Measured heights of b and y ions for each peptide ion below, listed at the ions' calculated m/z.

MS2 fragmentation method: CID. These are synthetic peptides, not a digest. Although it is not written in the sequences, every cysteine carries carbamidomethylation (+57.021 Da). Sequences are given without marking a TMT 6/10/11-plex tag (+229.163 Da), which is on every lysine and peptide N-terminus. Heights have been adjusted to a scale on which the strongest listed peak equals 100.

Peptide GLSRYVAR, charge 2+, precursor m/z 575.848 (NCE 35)
175.1190 / 25 y1
246.1561 / 4 y2
254.6475 / 4 y4++
287.1917 / 7 b1
322.2081 / 18 b4++
345.2245 / 4 y3
400.2757 / 14 b2
403.7397 / 14 b5++
432.7561 / 4 y7++
453.2740 / 25 b6++
487.3078 / 14 b3
488.7925 / 79 b7++
508.2878 / 32 y4
643.4089 / 18 b4
664.3889 / 4 y5
751.4210 / 7 y6
806.4722 / 4 b5
864.5050 / 4 y7
905.5406 / 11 b6
976.5778 / 100 b7

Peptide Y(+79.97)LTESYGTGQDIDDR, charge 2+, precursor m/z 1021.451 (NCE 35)
290.1459 / 22 y2
405.1729 / 15 y3
460.2094 / 5 y8++
473.1999 / 53 b1
518.2569 / 63 y4
570.2518 / 19 y10++
586.2839 / 25 b2
633.2839 / 25 y5
678.2891 / 3 y12++
687.3316 / 18 b3
728.8130 / 5 y13++
761.3424 / 16 y6
785.3550 / 14 y14++
816.3742 / 85 b4
818.3639 / 51 y7
903.4062 / 21 b5
919.4116 / 34 y8
976.4330 / 100 y9
1066.4696 / 13 b6
1123.4910 / 24 b7
1139.4963 / 31 y10
1224.5387 / 10 b8
1226.5284 / 78 y11
1281.5602 / 7 b9
1355.5709 / 22 y12
1409.6188 / 26 b10
1456.6187 / 34 y13
1524.6456 / 96 b11
1569.7028 / 19 y14
1637.7297 / 18 b12
1752.7567 / 64 b13
1867.7837 / 39 b14

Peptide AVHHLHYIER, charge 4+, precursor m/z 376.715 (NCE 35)
175.1190 / 24 y1
209.1264 / 2 y3++
263.1641 / 5 b5+++
269.1710 / 12 b3++
277.4888 / 12 y6+++
290.6581 / 34 y4++
301.2073 / 11 b1
304.1616 / 47 y2
308.8504 / 19 b6+++
323.1751 / 79 y7+++
337.7004 / 25 b4++
359.1876 / 100 y5++
363.2048 / 21 b7+++
368.8614 / 25 y8+++
394.2425 / 21 b5++
400.2757 / 41 b2
400.8995 / 10 b8+++
401.8842 / 2 y9+++
415.7296 / 22 y6++
417.2456 / 51 y3
443.9137 / 13 b9+++
462.7719 / 96 b6++
484.2591 / 52 y7++
537.3347 / 31 b3
544.3036 / 18 b7++
552.7885 / 5 y8++
580.3090 / 28 y4
600.8456 / 2 b8++
674.3936 / 3 b4
717.3679 / 10 y5
787.4776 / 10 b5
830.4519 / 1 y6

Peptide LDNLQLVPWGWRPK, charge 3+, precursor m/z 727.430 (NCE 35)
315.2184 / 4 y3++
343.2543 / 17 b1
376.2757 / 4 y1
436.7688 / 2 y5++
458.2812 / 36 b2
473.3285 / 24 y2
529.8085 / 1 y6++
572.3242 / 34 b3
578.3349 / 100 y7++
627.8691 / 20 y8++
629.4296 / 3 y3
684.4111 / 12 y9++
685.4082 / 20 b4
748.4404 / 10 y10++
804.9824 / 6 y11++
813.4668 / 46 b5
815.5089 / 4 y4
854.4802 / 18 b12++
862.0039 / 28 y12++
872.5304 / 9 y5
903.0067 / 3 b13++
919.5174 / 11 y13++
926.5508 / 39 b6
1025.6193 / 44 b7
1058.6097 / 5 y6
1155.6625 / 96 y7
1254.7308 / 8 y8
1365.7728 / 1 b10
1367.8149 / 4 y9
1495.8735 / 1 y10

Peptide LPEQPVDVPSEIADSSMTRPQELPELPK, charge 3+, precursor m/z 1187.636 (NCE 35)
343.2543 / 10 b1
376.2757 / 9 y1
440.3070 / 1 b2
473.3285 / 33 y2
569.3496 / 15 b3
586.4125 / 15 y3
697.4082 / 18 b4
715.4551 / 3 y4
718.4271 / 2 y10++
768.9510 / 2 y11++
794.4610 / 2 b5
812.5079 / 26 y5
834.4713 / 1 y12++
877.9872 / 2 y13++
893.5294 / 3 b6
921.5032 / 85 y14++
925.5920 / 9 y6
979.0167 / 4 y15++
1008.5563 / 55 b7
1014.5353 / 6 y16++
1054.6345 / 5 y7
1071.0773 / 11 y17++
1107.6248 / 20 b8
1135.5986 / 7 y18++
1141.5804 / 11 b19++
1179.1146 / 4 y19++
1204.6775 / 2 b9
1227.6410 / 56 y20++
1254.1361 / 2 b21++
1277.1752 / 100 y21++
1279.7460 / 15 y9
1291.7096 / 2 b10
1318.6573 / 19 b22++
1334.6887 / 11 y22++
1375.1995 / 15 b23++
1384.2229 / 1 y23++
1420.7521 / 4 b11
1423.7258 / 2 b24++
1432.7493 / 52 y24++
1435.8470 / 3 y10
1488.2471 / 48 b25++
1533.8362 / 3 b12
1536.8947 / 3 y11
1544.7892 / 31 b26++
1561.2999 / 2 y26++
1604.8733 / 2 b13
1609.8263 / 82 y27++
1667.9352 / 3 y12
1719.9003 / 16 b14
1841.9993 / 8 y14

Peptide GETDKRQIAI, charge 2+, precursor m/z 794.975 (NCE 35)
287.1917 / 1 b1
416.2343 / 5 b2
479.3240 / 63 y6++
517.2819 / 3 b3
536.8375 / 2 y7++
573.3376 / 15 b6++
587.3613 / 12 y8++
600.3828 / 4 y5
632.3089 / 100 b4
637.3669 / 12 b7++
651.8826 / 1 y9++
693.9089 / 20 b8++
729.4275 / 49 b9++
957.6407 / 97 y6
989.5668 / 3 b5
1072.6676 / 3 y7
1173.7153 / 5 y8
1302.7579 / 2 y9

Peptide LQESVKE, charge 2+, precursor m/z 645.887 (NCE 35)
343.2543 / 44 b1
410.7343 / 2 y5++
471.3128 / 35 b2
474.7636 / 27 y6++
505.3183 / 44 y2
572.3605 / 100 b6++
600.3555 / 60 b3
604.3867 / 19 y3
687.3875 / 21 b4
691.4188 / 65 y4
786.4559 / 24 b5
820.4614 / 38 y5
948.5200 / 57 y6

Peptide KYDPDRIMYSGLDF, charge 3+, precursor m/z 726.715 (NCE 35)
281.1132 / 2 y2
294.2177 / 1 b1++
433.2628 / 100 b3++
539.3027 / 9 b5++
587.4281 / 1 b1
617.3532 / 2 b6++
657.3134 / 2 y11++
673.8953 / 2 b7++
739.4155 / 2 b8++
820.9471 / 4 b9++
864.4632 / 3 b10++
865.5184 / 8 b3
892.9739 / 12 b11++
949.5159 / 14 b12++
962.5712 / 1 b4
1007.0294 / 14 b13++
1101.5398 / 3 y9
1313.6195 / 18 y11

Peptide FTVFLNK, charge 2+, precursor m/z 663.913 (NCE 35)
376.2757 / 28 y1
377.2386 / 47 b1
478.2863 / 52 b2
490.3187 / 53 y2
577.3547 / 59 b3
603.4027 / 52 y3
724.4232 / 48 b4
750.4711 / 100 y4
837.5072 / 31 b5
849.5396 / 38 y5
950.5872 / 65 y6
951.5501 / 61 b6

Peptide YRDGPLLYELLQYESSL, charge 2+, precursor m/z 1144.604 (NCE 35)
393.2336 / 2 b1
549.3347 / 4 b2
598.2719 / 2 y5
604.3373 / 4 b8++
664.3616 / 48 b3
668.8586 / 15 b9++
721.3831 / 3 b4
725.4006 / 15 b10++
726.3304 / 4 y6
781.9426 / 14 b11++
818.4358 / 1 b5
839.4146 / 2 y7
845.9719 / 63 b12++
927.5036 / 28 b13++
931.5199 / 9 b6
948.4911 / 1 y16++
952.4986 / 3 y8
992.0249 / 100 b14++
1035.5409 / 42 b15++
1044.6040 / 21 b7
1079.0569 / 30 b16++
1081.5411 / 3 y9
1207.6672 / 14 b8
1244.6045 / 2 y10
1336.7098 / 23 b9
1449.7939 / 21 b10
1562.8781 / 34 b11
1624.8469 / 18 y14
1690.9365 / 21 b12
1853.9999 / 4 b13
1895.9750 / 3 y16
1983.0425 / 2 b14

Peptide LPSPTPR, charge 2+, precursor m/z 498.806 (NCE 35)
175.1190 / 4 y1
272.1717 / 4 y2
343.2543 / 52 b1
440.3070 / 1 b2
470.2722 / 5 y4
527.3391 / 6 b3
557.3042 / 1 y5
624.3918 / 1 b4
654.3569 / 100 y6
725.4395 / 20 b5
822.4922 / 2 b6